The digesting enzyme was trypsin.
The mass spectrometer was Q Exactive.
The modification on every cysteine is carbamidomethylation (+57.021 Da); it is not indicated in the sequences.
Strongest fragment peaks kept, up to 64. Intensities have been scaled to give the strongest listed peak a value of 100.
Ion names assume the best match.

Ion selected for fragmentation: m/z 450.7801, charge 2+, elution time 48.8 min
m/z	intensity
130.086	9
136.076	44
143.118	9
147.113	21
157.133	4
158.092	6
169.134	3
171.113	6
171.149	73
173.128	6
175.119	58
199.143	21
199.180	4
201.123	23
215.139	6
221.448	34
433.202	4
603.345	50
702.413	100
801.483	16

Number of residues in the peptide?
Number of residues: 8.

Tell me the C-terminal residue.
Arginine, R.

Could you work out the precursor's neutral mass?
899.546 Da. Working: subtract the proton mass 1.00728 from the m/z, then multiply by 2.

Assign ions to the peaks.
175.119 -> y1 +R, 603.345 -> y5, 702.413 -> y6 +V, 801.483 -> y7 +V, 199.143 -> b2 +VV, 158.092 -> y1-NH3, 171.149 -> a2

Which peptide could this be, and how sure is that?
VVVSQ[+0.9840]LVR, fairly high, 90%